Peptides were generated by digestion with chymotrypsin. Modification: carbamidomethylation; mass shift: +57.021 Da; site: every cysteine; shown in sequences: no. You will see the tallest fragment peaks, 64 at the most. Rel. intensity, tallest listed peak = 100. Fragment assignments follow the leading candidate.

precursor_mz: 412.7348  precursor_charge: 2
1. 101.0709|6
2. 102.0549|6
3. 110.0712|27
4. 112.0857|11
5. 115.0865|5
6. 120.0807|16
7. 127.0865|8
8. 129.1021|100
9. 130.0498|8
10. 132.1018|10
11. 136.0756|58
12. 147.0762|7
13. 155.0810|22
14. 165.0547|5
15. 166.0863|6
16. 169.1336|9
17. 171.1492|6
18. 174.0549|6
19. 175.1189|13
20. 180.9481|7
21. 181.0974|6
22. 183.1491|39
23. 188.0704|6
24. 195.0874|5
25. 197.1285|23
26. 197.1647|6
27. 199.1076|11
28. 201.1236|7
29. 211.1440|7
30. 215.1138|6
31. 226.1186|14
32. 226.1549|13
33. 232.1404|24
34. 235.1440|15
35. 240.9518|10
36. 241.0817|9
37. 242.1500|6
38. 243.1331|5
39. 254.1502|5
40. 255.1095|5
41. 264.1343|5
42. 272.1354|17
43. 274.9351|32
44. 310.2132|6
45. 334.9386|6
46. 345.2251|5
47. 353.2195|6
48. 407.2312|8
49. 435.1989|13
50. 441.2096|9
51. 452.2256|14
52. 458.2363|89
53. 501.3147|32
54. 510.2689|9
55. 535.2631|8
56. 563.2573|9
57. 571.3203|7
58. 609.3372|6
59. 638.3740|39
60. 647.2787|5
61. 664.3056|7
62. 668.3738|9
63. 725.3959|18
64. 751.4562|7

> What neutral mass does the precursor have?
823.455 Da, where the mass equals 2 times (m/z − 1.00728).

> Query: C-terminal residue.
The residue is arginine (R).

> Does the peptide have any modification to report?
Nope.

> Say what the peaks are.
- y1 +R, 175.1189
- y2 +G, 232.1404
- y4 +PE, 458.2363
- y5 +I, 571.3203
- y6 +P, 668.3738
- y7 +G, 725.3959
- b3 +VGP, 254.1502
- y2-NH3, 215.1138
- y4-NH3, 441.2096
- a2, 129.1021
- a3, 226.1549
- imm E, 102.0549
- imm R-NH3, 112.0857

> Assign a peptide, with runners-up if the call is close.
VGPIPEGR
Match confidence: 99%

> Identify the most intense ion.
Ion a2 is the peak at m/z 129.1021: the first 2 residues (VG), charge 1+, minus CO.

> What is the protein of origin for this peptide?
Probable histone chaperone asf-1-like protein (asfl-1, Q17603), residues 63 to 70; it is shared, with other genes numbering 1.

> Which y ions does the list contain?
y1, y2, y4, y5, y6 and y7.